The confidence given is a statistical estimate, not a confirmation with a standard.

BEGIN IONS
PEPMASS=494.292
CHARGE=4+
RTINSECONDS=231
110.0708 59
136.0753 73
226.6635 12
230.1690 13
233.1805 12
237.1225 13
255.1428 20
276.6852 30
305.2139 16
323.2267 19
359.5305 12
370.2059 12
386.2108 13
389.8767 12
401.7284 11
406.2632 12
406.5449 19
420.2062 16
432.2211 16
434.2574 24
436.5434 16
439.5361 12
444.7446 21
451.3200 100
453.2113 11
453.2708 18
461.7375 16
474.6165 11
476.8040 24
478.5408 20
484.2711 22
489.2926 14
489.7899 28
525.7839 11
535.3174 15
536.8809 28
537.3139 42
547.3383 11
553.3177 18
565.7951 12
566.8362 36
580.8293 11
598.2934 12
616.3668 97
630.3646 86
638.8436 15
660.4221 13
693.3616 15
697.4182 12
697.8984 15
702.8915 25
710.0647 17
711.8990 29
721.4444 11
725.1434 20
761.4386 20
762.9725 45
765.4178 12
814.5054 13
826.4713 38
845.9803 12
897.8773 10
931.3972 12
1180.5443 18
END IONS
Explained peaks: {"451.3200": "y1", "276.6852": "y2(2+)", "814.5054": "y4", "535.3174": "y7(2+)", "406.2632": "b1", "453.2708": "b5(2+)", "537.3139": "b7(2+)", "580.8293": "b8(2+)", "630.3646": "b9(2+)", "711.8990": "b10(2+)", "697.4182": "y3-H2O", "702.8915": "b10-H2O(2+)", "489.7899": "parent-H2O(4+)", "136.0753": "imm. Y", "305.2139": "whole tag"}
Plausible peptides:
* (+304.21)-TETIRPASVYTK(+304.21)	high, 99%
Mods: a TMTpro tag on the N-terminus and a TMTpro tag on K12 | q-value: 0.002 | Protein match: Carnitine O-palmitoyltransferase 2, mitochondrial (CPT2, P23786) | Position in protein: 499-510 | Species: Homo sapiens | Residues whose order the peaks leave open: E2-R5, P6-A7

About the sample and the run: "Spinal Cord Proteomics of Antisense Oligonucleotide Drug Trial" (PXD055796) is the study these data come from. Sample: Homo sapiens. Sample details: run type: fraction series; material: spinal cord tissue; extract: high-pH reversed-phase peptide fraction; fraction: 05. Enzymatic digestion was performed using trypsin. Spectra from Orbitrap Astral, fragmentation method HCD.